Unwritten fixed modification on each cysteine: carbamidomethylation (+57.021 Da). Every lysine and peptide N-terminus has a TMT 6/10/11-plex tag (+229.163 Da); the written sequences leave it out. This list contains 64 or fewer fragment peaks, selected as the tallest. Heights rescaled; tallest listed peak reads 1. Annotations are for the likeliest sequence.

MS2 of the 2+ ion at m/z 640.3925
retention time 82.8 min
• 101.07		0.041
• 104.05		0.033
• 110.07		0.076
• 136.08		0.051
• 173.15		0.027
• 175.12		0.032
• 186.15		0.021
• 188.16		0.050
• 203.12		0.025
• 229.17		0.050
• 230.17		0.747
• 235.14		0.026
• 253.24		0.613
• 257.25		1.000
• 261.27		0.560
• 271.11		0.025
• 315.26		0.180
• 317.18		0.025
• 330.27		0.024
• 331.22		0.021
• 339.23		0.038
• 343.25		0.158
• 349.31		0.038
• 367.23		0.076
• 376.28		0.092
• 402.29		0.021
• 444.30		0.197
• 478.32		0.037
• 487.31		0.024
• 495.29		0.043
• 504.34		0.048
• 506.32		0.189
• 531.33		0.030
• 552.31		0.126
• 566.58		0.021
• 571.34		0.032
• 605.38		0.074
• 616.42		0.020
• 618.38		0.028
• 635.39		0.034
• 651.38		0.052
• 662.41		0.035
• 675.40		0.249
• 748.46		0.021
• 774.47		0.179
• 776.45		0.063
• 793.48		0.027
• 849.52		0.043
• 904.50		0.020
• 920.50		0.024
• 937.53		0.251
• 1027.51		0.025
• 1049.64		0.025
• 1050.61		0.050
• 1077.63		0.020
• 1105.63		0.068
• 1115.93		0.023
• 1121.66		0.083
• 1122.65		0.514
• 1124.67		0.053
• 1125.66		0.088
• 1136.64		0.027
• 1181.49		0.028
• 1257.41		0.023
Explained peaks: 376.28 y(1)+ +K; 504.34 y(2)+ +Q; 618.38 y(3)+ +N; 675.40 y(4)+ +G; 774.47 y(5)+ +V; 937.53 y(6)+ +Y; 343.25 b(1)+ +I; 506.32 b(2)+ +Y; 605.38 b(3)+ +V; 662.41 b(4)+ +G; 776.45 b(5)+ +N; 904.50 b(6)+ +Q; 487.31 y(2)-NH3+; 920.50 y(6)-NH3+; 315.26 a(1)+; 478.32 a(2)+; 748.46 a(5)+; 101.07 immonium Q; 136.08 immonium Y; 230.17 cleaved tag
Top hit: IYVGNQK
Probability correct: 0.99
Mods: only the fixed ones
Calculated monoisotopic mass: 1278.7702 Da
Precursor neutral mass: 1278.770 Da
Order not shown by the fragments: none

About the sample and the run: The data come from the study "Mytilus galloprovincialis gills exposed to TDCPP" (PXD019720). The sample was taken from Mytilus galloprovincialis. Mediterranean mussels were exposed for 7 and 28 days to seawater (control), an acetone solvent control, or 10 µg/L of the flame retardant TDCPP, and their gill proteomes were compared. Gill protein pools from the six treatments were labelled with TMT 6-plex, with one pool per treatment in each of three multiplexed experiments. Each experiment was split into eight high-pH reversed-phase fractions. Recorded for this sample: run type: fraction series; material: gills; mixed conditions: control, solvent control (acetone) and TDCPP 10 µg/L at 7 and 28 days; extract: high pH reversed-phase peptide fraction; fraction: fraction 7. For digestion, trypsin was used. Spectrometer: LTQ Orbitrap Elite.